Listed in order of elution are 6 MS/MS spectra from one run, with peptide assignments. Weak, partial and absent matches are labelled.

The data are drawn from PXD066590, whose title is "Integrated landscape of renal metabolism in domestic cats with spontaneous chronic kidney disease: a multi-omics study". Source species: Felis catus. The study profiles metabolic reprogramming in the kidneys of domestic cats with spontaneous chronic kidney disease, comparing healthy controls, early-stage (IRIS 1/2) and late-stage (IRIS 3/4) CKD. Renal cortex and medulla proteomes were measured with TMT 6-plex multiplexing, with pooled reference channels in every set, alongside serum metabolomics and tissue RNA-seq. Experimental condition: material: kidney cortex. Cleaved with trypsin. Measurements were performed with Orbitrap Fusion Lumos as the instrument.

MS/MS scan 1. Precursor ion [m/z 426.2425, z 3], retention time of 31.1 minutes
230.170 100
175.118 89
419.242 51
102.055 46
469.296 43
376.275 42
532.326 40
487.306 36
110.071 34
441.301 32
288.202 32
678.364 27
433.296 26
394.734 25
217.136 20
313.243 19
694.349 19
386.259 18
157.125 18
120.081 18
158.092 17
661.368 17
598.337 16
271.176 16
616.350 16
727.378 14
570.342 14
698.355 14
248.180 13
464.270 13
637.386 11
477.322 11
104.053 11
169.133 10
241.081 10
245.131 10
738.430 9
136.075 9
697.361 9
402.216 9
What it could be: {"EK[TMT6plex]EELMLR": 0.99}
Calculated mass: 1275.7060 Da | Cleavages seen: 6 of 7 | From protein: FERM domain-containing protein (EZR, A0ABI7YAY9) | Organism: Felis catus | Residues the ladder does not order: E1-K2
Assigned peaks: [(230.170, "intact tag"), (175.118, "y1"), (419.242, "y3"), (102.055, "a1"), (469.296, "b2-H2O"), (532.326, "y4"), (487.306, "b2"), (288.202, "y2"), (217.136, "int(LM-CO)"), (158.092, "y1-NH3"), (661.368, "y5"), (598.337, "b3-H2O"), (271.176, "y2-NH3"), (616.350, "b3"), (727.378, "b4-H2O"), (104.053, "immonium M"), (245.131, "int(LM)"), (402.216, "y3-NH3")]

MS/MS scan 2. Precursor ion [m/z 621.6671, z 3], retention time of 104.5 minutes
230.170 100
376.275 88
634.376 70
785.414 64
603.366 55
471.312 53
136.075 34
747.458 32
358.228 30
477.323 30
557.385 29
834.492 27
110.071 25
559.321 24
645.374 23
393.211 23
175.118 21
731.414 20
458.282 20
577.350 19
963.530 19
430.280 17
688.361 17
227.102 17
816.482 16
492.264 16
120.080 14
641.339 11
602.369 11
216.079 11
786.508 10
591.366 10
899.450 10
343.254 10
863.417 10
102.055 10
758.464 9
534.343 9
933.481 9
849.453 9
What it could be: {"[TMT6plex]-QIYLSENPEEIAAR via the M+1 peak": 0.99}
Calculated mass: 1860.9784 Da | Cleavages seen: 11 of 13 | From protein: Adaptor protein, phosphotyrosine interacting with PH domain and leucine zipper 1 (APPL1, A0ABI7ZPM7) | Organism: Felis catus | Residues the ladder does not order: I11-A13
Assigned peaks: [(230.170, "intact tag"), (634.376, "b3"), (785.414, "y7"), (471.312, "b2"), (136.075, "immonium Y"), (747.458, "b4"), (358.228, "b1"), (834.492, "b5"), (559.321, "y5"), (393.211, "y7++"), (175.118, "y1"), (963.530, "b6"), (430.280, "y4"), (688.361, "y6"), (227.102, "int(PE)"), (816.482, "b5-H2O"), (899.450, "y8"), (102.055, "immonium E")]

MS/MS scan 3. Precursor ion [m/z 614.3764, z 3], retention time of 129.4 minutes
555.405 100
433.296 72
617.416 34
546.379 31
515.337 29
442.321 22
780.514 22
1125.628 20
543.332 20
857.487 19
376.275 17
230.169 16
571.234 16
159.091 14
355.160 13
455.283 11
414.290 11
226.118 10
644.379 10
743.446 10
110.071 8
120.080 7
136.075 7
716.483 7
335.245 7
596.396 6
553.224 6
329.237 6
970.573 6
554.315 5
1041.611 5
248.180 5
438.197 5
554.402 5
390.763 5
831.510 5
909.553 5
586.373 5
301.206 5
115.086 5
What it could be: {"[TMT6plex]-VLLPQETDVALGK[TMT6plex]": 0.99}
Calculated mass: 1840.1075 Da | Cleavages seen: 11 of 12 | From protein: Microtubule-associated protein (MAP4, A0ABI8AQJ9) | Organism: Felis catus | Residues the ladder does not order: P4-Q5
Assigned peaks: [(555.405, "b3"), (433.296, "y2"), (617.416, "y4"), (546.379, "y3"), (442.321, "b2"), (780.514, "b5"), (1125.628, "b8"), (376.275, "y1"), (230.169, "intact tag"), (571.234, "int(PQETD)"), (355.160, "int(PQE)"), (226.118, "int(PQ)"), (716.483, "y5"), (329.237, "b1"), (831.510, "y6"), (909.553, "b6")]

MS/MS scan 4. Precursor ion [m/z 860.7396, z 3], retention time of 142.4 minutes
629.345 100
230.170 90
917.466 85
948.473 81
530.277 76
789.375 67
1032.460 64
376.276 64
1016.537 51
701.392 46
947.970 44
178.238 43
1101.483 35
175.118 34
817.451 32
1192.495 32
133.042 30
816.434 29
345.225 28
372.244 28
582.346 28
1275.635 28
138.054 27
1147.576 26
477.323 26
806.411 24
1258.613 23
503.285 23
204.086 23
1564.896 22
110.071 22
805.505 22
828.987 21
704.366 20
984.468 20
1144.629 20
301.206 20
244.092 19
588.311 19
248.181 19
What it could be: {"[TMT6plex]-AGGDVC[Carbamidomethyl]QDC[Carbamidomethyl]IQMVTDIQN[Deamidated]AVR": 0.90, "[TMT6plex]-AGGDVC[Carbamidomethyl]QDC[Carbamidomethyl]IQMVTDIQ[Deamidated]NAVR": 0.05}
Calculated mass: 2579.1981 Da | Cleavages seen: 14 of 20 | From protein: Prosaposin (PSAP, A0ABI7YHN0) | Organism: Felis catus | Residues the ladder does not order: G2-D4, Q7-D8, T14-D15, Q17-N18, A19-V20
Assigned peaks for the leading candidate: [(629.345, "b5"), (230.170, "intact tag"), (917.466, "y8"), (530.277, "b4"), (789.375, "b6"), (1032.460, "b8"), (1016.537, "y9"), (701.392, "y6"), (175.118, "y1"), (1192.495, "b9"), (133.042, "immonium C(cam)"), (345.225, "y3"), (1275.635, "y11"), (1147.576, "y10"), (1258.613, "y11-NH3"), (301.206, "b1"), (244.092, "int(QD)"), (588.311, "y5")]

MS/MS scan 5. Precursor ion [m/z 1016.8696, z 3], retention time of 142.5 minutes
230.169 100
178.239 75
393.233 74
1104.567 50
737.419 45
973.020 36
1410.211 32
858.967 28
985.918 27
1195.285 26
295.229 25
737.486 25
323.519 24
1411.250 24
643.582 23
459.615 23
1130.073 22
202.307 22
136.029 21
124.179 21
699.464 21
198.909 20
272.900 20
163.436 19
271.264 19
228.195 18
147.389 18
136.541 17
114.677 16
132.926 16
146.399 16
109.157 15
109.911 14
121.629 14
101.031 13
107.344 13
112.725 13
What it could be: {"[TMT6plex]-YPALTK[TMT6plex]PEN[Deamidated]QDIDWTLLEGETR": 0.55}
Assigned peaks: [(230.169, "intact tag"), (393.233, "b1"), (1104.567, "y9"), (737.419, "b9++"), (973.020, "b13++"), (858.967, "b11++")]

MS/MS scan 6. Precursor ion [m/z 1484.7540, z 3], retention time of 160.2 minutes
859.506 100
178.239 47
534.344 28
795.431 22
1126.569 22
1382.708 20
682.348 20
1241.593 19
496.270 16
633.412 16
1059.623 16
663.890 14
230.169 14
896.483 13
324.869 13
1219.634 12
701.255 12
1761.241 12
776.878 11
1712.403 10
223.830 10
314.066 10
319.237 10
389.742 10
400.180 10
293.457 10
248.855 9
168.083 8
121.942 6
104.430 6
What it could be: {"[TMT6plex]-HEWITTEN[Deamidated]GIGTVGISNFAQEALGDVVYC[Carbamidomethyl]SLPEVGTK[TMT6plex] via the M+1 peak": 0.85}
Calculated mass: 4450.2408 Da | Cleavages seen: 11 of 36 | From protein: Glycine cleavage system H protein (GCSH, A0ABI7WT39) | Organism: Felis catus | Residues the ladder does not order: H1-E2, T6-E7, G9-V27, Y28-C29, S30-L31, P32-E33, G35-K37
Assigned peaks: [(859.506, "y6"), (534.344, "y3"), (795.431, "b4"), (1126.569, "b7"), (1382.708, "y10"), (682.348, "b3"), (1241.593, "b8"), (496.270, "b2"), (633.412, "y4"), (1059.623, "y8"), (230.169, "intact tag"), (896.483, "b5"), (776.878, "b12-NH3++"), (400.180, "int(AQEA)")]